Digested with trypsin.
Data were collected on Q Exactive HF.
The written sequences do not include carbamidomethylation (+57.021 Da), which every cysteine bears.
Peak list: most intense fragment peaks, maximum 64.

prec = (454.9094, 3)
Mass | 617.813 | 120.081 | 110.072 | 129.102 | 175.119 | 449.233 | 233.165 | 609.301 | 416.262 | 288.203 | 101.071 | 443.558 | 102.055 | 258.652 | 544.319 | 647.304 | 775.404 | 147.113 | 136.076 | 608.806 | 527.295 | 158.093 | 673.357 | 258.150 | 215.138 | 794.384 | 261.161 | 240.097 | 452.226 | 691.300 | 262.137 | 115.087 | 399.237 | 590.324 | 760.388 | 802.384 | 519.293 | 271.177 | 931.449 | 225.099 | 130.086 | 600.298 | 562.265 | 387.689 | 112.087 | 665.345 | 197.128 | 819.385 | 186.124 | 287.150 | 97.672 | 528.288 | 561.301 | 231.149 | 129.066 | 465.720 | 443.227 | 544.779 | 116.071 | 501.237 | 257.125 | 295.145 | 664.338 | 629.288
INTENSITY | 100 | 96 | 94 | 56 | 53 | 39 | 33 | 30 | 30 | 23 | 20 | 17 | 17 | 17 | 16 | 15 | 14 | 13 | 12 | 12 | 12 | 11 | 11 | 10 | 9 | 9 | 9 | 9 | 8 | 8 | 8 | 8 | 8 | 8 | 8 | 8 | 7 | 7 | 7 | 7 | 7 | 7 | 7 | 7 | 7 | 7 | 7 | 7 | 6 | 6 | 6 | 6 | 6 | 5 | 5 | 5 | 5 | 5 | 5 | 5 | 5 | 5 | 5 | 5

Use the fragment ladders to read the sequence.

The uncharged mass of the precursor at m/z 454.9094 (3+) is 1361.706 Da.

y series, C-terminal residue first, counted from water plus a proton (19.018):
y1 175.119: +156.101 = R
y2 288.203: +113.084 = L/I
y3 416.262: +128.059 = Q
y4 544.319: +128.057 = Q
y5 673.357: +129.038 = E
y7 931.449: +258.092 = a gap consistent with E + E
Going from the last y ion to the whole peptide (MH+): 431.26 = unidentified residues

Putting the steps together: [431.26 Da][258.092 Da]EQQLR. This is not a full sequence. L is written for L/I.

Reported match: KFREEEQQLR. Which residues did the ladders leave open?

The gap of 431.26 is KFR, calculated 431.264.
The gap of 258.092 is EE, calculated 258.085.
Whole peptide: calculated 1361.705 Da, measured 1361.706.

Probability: 99%
Fragment matches: {"y1": 175.119, "y2": 288.203, "y3": 416.262, "y4": 544.319, "y5": 673.357, "y7": 931.449, "y9^2": 617.813, "y1-NH3": 158.093, "y2-NH3": 271.177, "y3-NH3": 399.237, "y4-NH3": 527.295, "y9-H2O^2": 608.806, "y9-NH3^2": 609.301, "b7-NH3^2": 465.720, "parent-NH3^3": 449.233, "int. QQ": 257.125, "int. FREE": 562.265, "imm(Q)": 101.071, "imm(E)": 102.055, "imm(R-NH3)": 112.087, "imm(F)": 120.081}